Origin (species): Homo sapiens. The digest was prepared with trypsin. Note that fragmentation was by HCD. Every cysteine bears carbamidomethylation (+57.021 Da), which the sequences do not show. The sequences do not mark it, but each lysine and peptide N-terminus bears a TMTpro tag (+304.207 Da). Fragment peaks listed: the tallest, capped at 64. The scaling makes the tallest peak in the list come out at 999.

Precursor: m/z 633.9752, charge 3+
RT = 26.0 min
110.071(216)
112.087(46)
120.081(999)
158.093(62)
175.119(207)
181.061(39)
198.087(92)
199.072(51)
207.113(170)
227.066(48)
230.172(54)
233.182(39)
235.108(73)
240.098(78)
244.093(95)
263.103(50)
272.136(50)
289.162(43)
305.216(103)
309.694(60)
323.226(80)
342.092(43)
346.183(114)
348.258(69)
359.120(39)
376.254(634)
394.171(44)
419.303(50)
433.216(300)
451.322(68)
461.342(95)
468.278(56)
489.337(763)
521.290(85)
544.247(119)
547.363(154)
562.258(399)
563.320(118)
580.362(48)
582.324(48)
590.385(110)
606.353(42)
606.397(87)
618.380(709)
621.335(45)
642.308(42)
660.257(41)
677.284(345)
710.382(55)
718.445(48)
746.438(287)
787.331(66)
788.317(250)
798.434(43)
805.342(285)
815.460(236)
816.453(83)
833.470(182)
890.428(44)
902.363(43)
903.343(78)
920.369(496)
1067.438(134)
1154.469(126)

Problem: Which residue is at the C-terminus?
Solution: R = arginine.

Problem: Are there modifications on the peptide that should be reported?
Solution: None to report.

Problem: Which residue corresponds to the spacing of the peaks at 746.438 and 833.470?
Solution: Subtraction gives 87.032, which matches the residue mass of serine (S) (87.032).

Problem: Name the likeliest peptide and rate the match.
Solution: AIEQSFDQDESGNR (confident, 99%)

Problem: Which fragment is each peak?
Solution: 112.087 = R-17 immonium, 120.081 = F immonium, 158.093 = y1-17, 175.119 = y1, 207.113 = int(SF-28), 235.108 = int(SF), 244.093 = int(DQ), 263.103 = int(FD), 272.136 = y2-17, 289.162 = y2, 305.216 = cleaved tag, 346.183 = y3, 348.258 = a1, 359.120 = int(DQD), 376.254 = b1, 394.171 = y7-18^2+, 433.216 = y4, 461.342 = a2, 489.337 = b2, 544.247 = y5-18, 562.258 = y5, 590.385 = a3, 618.380 = b3, 660.257 = y6-17, 677.284 = y6, 718.445 = a4, 746.438 = b4, 787.331 = y7-18, 788.317 = y7-17, 805.342 = y7, 815.460 = b5-18, 833.470 = b5, 902.363 = y8-18, 903.343 = y8-17, 920.369 = y8, 1067.438 = y9, 1154.469 = y10

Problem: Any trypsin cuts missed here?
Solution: None.

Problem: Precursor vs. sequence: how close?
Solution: Against the calculated m/z of 633.9716, the error is +5.6 ppm.

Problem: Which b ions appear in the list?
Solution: b1, b2, b3, b4 and b5.